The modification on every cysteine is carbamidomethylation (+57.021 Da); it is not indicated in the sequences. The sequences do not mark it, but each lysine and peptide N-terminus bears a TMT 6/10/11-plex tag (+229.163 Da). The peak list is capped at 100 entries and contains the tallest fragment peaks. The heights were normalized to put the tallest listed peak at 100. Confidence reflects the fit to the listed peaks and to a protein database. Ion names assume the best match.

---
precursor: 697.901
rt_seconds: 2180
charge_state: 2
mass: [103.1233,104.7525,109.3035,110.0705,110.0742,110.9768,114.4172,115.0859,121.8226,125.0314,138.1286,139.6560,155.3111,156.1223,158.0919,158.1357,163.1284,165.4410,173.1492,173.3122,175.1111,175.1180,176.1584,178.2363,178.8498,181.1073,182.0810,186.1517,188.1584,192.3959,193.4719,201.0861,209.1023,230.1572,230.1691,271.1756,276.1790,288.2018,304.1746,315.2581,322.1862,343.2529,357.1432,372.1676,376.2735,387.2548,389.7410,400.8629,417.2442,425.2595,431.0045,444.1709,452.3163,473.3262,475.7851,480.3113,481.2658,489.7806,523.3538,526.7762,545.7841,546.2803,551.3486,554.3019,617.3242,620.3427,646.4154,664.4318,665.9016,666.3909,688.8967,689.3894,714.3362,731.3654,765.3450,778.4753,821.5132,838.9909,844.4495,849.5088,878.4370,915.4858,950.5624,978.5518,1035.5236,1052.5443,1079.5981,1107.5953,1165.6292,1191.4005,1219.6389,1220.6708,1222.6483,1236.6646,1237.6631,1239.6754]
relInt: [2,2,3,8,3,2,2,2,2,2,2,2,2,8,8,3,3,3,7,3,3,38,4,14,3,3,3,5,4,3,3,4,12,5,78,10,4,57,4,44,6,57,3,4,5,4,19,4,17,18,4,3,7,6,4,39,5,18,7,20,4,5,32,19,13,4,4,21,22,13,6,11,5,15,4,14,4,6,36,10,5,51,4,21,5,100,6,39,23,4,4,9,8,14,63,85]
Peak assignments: y1 +R = 175.1180, y2 +I = 288.2018, y3 +E = 417.2442, y4 +E = 546.2803, y5 +A = 617.3242, y6 +N = 731.3654, y7 +I = 844.4495, y8 +A = 915.4858, y9 +H = 1052.5443, y9++ = 526.7762, b1 +L = 343.2529, b2 +H = 480.3113, b3 +A = 551.3486, b4 +I = 664.4318, b5 +N = 778.4753, b5++ = 389.7410, b6 +A = 849.5088, b6++ = 425.2595, b7 +E = 978.5518, b7++ = 489.7806, b8 +E = 1107.5953, b8++ = 554.3019, b9 +I = 1220.6708, y1-NH3 = 158.0919, y2-NH3 = 271.1756, y6-NH3 = 714.3362, y9-NH3 = 1035.5236, b4-H2O = 646.4154, b7-NH3++ = 481.2658, b8-NH3++ = 545.7841, a1 = 315.2581, a2 = 452.3163, a3 = 523.3538, a6 = 821.5132, a7 = 950.5624, a8 = 1079.5981, precursor-H2O++ = 688.8967, precursor-NH3++ = 689.3894, int. HA-CO = 181.1073, int. AE = 201.0861, int. HA = 209.1023, int. HAI = 322.1862, int. NAEE = 444.1709, imm(H) = 110.0705, tag ion = 230.1691
Sequence: LHAINAEEIR 99%
Matched intensity: 70% | Protein: Enoyl-CoA delta isomerase 2 (ECI2, A0ABI8A2R4) | Location: 448-457 | Species: Felis catus | Residues the ladder does not order: none

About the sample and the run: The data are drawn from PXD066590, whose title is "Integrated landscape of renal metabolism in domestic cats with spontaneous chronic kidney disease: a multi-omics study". Organism: Felis catus. Digestion of the proteins employed trypsin. The experiment used Orbitrap Fusion Lumos as its mass spectrometer.